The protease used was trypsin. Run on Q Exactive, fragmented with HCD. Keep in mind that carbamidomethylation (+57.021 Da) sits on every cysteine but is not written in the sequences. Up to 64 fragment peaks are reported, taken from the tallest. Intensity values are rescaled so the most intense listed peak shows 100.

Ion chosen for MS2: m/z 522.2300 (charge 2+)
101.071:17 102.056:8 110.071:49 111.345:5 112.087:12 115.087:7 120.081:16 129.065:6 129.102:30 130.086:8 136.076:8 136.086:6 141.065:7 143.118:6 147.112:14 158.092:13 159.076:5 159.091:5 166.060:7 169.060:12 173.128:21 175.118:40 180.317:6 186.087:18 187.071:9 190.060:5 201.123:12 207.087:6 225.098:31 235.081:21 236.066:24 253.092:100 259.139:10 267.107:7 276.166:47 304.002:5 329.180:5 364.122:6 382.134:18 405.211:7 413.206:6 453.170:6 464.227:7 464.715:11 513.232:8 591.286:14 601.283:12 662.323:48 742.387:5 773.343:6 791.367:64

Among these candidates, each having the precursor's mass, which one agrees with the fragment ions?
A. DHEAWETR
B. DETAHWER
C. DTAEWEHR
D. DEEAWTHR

A, DHEAWETR. Matching b and y ions: 10 for A, 2 for B, 2 for C and 2 for D.

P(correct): 99%
Matched peaks: b2 (253.092), y6 (791.367), imm. H (110.071), y5 (662.323), y2 (276.166), y1 (175.118), a2 (225.098), b2-H2O (235.081), b3 (382.134), y4 (591.286), y1-NH3 (158.092), imm. R-NH3 (112.087), y7++ (464.715), y2-NH3 (259.139), imm. E (102.056), int(HE) (267.107), y3 (405.211), b3-H2O (364.122), b4 (453.170), imm. W (159.091)